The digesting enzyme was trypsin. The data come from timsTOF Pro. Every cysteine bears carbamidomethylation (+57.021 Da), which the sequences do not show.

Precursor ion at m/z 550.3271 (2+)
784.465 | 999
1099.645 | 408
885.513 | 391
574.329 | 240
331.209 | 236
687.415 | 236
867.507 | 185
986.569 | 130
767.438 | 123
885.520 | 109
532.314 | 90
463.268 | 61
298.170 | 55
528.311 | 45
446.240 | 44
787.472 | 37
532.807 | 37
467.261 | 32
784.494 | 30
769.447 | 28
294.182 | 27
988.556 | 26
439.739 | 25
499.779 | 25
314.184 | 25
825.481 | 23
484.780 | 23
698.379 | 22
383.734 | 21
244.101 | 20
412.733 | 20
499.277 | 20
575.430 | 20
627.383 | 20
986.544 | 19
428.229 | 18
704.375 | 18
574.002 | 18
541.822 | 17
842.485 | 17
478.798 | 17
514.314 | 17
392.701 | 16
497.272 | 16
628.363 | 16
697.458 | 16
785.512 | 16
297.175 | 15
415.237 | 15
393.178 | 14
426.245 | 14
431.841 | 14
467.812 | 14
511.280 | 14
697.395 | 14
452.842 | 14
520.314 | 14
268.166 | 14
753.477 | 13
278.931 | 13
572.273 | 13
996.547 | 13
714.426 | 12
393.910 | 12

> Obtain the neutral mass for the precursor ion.
The expression (m/z − 1.00728) × 2 evaluates to 1098.640 Da.

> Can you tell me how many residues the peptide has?
A total of 10 residues.

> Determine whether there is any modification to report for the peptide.
The answer is no.

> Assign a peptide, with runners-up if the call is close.
LTTPLKDGVR
Posterior probability: 0.99

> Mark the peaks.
{"784.465": "y7", "1099.645": "parent", "885.513": "y8", "574.329": "y5", "331.209": "y3", "687.415": "y6", "867.507": "y8-18", "986.569": "y9", "767.438": "y7-17", "463.268": "b9^2", "446.240": "y4", "769.447": "b7", "314.184": "y3-17", "484.780": "y9-18^2", "383.734": "y7-18^2", "428.229": "y4-18", "541.822": "parent-17^2"}

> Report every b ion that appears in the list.
b7 and b9.

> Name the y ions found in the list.
y3, y4, y5, y6, y7, y8 and y9.

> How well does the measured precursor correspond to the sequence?
Calculated m/z 550.3271 implies an error of -0.1 ppm.